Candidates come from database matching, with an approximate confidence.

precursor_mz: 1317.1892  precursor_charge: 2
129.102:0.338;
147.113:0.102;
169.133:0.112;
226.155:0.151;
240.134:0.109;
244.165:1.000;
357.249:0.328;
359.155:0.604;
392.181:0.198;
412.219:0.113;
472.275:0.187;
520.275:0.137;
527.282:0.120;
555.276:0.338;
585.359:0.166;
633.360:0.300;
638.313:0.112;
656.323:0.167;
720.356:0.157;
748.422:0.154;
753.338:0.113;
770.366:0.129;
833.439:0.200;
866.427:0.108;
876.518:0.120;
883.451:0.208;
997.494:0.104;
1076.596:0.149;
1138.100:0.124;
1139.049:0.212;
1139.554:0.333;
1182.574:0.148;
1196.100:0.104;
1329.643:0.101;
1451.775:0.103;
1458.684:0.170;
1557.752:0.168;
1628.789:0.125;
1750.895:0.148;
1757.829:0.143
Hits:
1. KDDPVTNLNNAFEVAEKYLDIPK - 0.99
Theoretical neutral mass: 2632.3384 Da
Precursor mass error: +9.6 ppm
Explained intensity: 88%
Residues whose order the peaks leave open: K1-D3, P4-V5, N10-A11
Annotation: 147.113 -> y1, 244.165 -> y2, 357.249 -> y3, 472.275 -> y4, 585.359 -> y5, 748.422 -> y6, 876.518 -> y7, 1076.596 -> y9, 1451.775 -> y12, 1750.895 -> y15, 1138.100 -> y20 2+, 359.155 -> b3, 555.276 -> b5, 656.323 -> b6, 770.366 -> b7, 883.451 -> b8, 997.494 -> b9, 1182.574 -> b11, 1329.643 -> b12, 1458.684 -> b13, 1557.752 -> b14, 1628.789 -> b15, 1757.829 -> b16, 1139.049 -> b20 2+, 129.102 -> y1-H2O, 226.155 -> y2-H2O, 638.313 -> b6-H2O, 753.338 -> b7-NH3, 866.427 -> b8-NH3, 527.282 -> a5, 392.181 -> int. YLD, 412.219 -> int. PVTN, 520.275 -> int. KYLD, 1139.554 -> b20 2+ isotope

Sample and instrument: Species sampled: Homo sapiens. Sample details: clinical group: histologically normal; time: fetal; material: heart; extract: basic reversed-phase peptide fractionation; method: basic reversed-phase fractionation, LTQ Orbitrap Elite; fraction: 27. The protease here was trypsin. Fragmented using HCD.